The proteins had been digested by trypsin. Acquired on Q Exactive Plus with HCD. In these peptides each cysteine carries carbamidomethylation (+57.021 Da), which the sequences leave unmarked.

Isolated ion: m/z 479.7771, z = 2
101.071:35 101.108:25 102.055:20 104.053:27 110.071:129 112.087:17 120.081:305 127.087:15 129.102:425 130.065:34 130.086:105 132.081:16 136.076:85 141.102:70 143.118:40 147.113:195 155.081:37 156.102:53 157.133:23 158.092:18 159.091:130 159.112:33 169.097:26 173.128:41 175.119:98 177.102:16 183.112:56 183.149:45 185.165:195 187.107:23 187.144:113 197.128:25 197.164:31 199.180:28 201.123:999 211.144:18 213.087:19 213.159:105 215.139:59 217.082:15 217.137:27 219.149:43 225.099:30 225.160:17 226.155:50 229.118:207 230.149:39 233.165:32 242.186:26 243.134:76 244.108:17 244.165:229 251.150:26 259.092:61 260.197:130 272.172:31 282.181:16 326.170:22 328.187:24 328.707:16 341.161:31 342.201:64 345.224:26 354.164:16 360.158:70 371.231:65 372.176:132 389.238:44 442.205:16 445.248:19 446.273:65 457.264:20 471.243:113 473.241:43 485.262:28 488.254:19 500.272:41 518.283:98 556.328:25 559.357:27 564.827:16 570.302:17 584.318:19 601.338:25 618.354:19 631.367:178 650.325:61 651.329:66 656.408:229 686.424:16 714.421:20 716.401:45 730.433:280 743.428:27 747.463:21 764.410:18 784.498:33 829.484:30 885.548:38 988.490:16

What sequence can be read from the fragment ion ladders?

The precursor ion (m/z 479.7771, charge 2+) has a neutral mass of 957.540 Da.

In the y series, reading runs from the C-terminus and begins at water plus a proton (19.018):
y1 147.113: +128.095 = K
y2 260.197: +113.084 = L/I
y3 389.238: +129.041 = E
y4 518.283: +129.045 = E
y5 631.367: +113.084 = L/I
y6 730.433: +99.066 = V
What is left from the last y ion to MH+: 228.11 = possibly D + L/I, or E + V (order not shown)

Take a proton (1.007) as the start and read the b series from the N-terminus:
b2 229.118: +228.111 = possibly D + L/I, or E + V, or M + P (order not shown)
b3 328.187: +99.069 = V

Result: <228.111>VLEELK, incomplete where a mass is shown. L stands for leucine or isoleucine, which have the same mass.

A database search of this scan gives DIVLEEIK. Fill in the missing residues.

DI weighs 228.111, for the gap of 228.111.
The peptide's calculated mass is 957.538 Da.

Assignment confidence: near certain, 99%
Matched peaks: y1 +K (147.113), y2 +I (260.197), y3 +E (389.238), y4 +E (518.283), y5 +L (631.367), y6 +V (730.433), b2 +DI (229.118), b3 +V (328.187), y1-H2O (129.102), y1-NH3 (130.086), y2-H2O (242.186), y3-H2O (371.231), y4-H2O (500.272), a2 (201.123), int. VLE (342.201), int. LEE-H2O (354.164), int. LEE (372.176), int. VLEE (471.243), int. LEEI (485.262), immonium K (101.108), immonium E (102.055)
Probably mixed in: LVPGWTKPITIGR, charge 3, m/z 479.96; its peaks: y1 (175.119), b2 (213.159), y3 (345.224), y4 (446.273), y5 (559.357), y6 (656.408), y7 (784.498), y8 (885.548)